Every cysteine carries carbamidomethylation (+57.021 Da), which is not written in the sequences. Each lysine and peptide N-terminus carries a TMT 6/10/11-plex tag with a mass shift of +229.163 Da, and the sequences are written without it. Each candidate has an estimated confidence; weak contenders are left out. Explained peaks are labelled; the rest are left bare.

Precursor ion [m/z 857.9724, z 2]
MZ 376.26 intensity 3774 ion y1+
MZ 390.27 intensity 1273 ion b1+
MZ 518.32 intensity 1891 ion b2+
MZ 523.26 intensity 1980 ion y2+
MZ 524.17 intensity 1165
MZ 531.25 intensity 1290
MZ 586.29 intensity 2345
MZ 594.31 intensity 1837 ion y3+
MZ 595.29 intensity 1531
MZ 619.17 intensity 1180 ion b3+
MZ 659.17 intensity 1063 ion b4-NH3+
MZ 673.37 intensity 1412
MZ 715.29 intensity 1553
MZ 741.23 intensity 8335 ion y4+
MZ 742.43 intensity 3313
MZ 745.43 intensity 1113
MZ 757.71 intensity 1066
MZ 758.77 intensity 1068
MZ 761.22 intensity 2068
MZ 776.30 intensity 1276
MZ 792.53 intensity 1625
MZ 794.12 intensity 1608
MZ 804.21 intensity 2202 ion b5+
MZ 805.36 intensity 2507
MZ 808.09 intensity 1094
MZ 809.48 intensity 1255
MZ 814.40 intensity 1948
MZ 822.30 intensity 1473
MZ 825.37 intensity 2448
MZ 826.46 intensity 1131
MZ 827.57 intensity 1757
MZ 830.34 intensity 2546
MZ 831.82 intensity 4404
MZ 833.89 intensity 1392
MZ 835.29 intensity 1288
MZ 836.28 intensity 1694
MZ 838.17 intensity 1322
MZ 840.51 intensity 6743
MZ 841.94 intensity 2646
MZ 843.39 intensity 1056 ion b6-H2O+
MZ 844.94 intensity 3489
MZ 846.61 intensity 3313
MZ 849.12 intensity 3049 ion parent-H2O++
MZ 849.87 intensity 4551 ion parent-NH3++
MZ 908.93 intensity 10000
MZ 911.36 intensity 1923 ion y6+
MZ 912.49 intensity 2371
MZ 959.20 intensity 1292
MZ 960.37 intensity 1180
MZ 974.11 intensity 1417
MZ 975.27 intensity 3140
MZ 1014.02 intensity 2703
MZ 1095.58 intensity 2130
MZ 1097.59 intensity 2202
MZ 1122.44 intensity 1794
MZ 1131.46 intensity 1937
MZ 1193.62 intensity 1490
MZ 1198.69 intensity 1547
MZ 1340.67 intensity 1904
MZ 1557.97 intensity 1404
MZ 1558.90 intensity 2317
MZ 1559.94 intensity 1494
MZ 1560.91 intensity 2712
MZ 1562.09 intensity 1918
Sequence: CQTGQGIFAFK (0.99)
Modifications: only the fixed ones; Molecular formula: C72[13C]8H125N17[15N]2O20S; Calculated mass: 1713.9278 Da; Precursor error: +1.4 ppm; Intensity explained: 24%; Observed mass: 1713.930 Da

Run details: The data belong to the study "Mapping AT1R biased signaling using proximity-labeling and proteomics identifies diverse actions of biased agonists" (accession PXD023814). Sample origin: Homo sapiens. Sample conditions: material: cells (streptavidin-enriched proximity-labeled proteins); genotype: doxycycline-inducible AT1R-APEX overexpression; extract: biotin-streptavidin enrichment; method: TMT multiplexed labeling, Orbitrap. The protease here was trypsin. Fragmentation: CID. Fragment m/z values are accurate only to about 0.5.